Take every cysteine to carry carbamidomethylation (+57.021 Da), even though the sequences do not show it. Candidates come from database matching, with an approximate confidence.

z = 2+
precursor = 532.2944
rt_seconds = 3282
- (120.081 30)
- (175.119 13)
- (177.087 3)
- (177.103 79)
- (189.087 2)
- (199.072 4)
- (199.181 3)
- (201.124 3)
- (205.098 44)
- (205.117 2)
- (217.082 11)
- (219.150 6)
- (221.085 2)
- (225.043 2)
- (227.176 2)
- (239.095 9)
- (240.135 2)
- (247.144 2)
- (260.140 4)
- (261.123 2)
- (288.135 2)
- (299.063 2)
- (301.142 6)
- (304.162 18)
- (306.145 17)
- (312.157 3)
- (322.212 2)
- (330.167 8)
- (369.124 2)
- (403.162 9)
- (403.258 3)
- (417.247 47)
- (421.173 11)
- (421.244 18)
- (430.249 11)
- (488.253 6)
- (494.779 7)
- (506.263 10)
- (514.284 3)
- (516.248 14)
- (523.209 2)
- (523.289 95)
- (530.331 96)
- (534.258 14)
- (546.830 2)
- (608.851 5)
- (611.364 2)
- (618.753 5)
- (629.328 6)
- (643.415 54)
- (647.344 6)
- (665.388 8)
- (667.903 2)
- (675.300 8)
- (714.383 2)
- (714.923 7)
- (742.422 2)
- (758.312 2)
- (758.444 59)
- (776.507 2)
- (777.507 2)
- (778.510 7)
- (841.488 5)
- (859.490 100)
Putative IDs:
- GFTDILLER, secure, 99%
Mods: none
Formula: C48H78N12O15
Monoisotopic mass: 1062.5710 Da
Explained intensity: 87%
Protein match: Glutamate receptor 3 (GRIA3, P42263)
Position in protein: 251-259
Organism: Homo sapiens
Fragment ions:
y1: 175.119
y2: 304.162
y3: 417.247
y4: 530.331
y5: 643.415
y5 2+: 322.212
y6: 758.444
y7: 859.490
y7 2+: 430.249
b2: 205.098
b3: 306.145
b4: 421.173
b5: 534.258
b6: 647.344
y7-H2O 2+: 421.244
y8-H2O 2+: 494.779
b3-H2O: 288.135
b4-H2O: 403.162
b5-H2O: 516.248
b6-H2O: 629.328
b7-H2O: 742.422
a2: 177.103
a5: 506.263
parent-H2O 2+: 523.289
internal-TD-CO: 189.087
internal-TD-H2O: 199.072
internal-IL-CO: 199.181
internal-TD: 217.082
internal-IL: 227.176
internal-TDI-H2O: 312.157
internal-TDI: 330.167
imm F: 120.081

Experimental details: This one is from Homo sapiens. The spectra were recorded with HCD fragmentation.